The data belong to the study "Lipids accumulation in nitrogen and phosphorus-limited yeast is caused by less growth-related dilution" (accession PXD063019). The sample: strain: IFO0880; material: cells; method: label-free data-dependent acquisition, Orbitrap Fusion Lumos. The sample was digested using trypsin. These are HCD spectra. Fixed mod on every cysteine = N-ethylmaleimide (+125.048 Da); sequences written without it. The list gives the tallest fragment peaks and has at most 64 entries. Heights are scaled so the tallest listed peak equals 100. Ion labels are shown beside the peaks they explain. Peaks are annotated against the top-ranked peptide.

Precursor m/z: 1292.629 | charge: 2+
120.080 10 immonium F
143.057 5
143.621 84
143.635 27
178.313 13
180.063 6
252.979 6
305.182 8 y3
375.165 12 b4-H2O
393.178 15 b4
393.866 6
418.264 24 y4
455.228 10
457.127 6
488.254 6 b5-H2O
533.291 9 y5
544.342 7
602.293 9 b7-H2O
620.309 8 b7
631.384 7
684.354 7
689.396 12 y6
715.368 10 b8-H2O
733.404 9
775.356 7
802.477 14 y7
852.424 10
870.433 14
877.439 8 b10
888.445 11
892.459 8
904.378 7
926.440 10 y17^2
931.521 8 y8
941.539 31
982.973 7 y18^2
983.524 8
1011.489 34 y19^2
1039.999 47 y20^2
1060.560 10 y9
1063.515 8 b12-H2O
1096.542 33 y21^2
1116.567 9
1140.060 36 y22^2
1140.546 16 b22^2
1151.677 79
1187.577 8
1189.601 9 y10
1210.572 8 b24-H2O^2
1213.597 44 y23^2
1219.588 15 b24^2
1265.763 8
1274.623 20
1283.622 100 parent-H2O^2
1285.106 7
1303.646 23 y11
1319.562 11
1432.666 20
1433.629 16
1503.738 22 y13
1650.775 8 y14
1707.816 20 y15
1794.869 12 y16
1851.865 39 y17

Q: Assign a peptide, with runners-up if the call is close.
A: SAFSLGGLGSGFAENEEELRDLSAK (confident)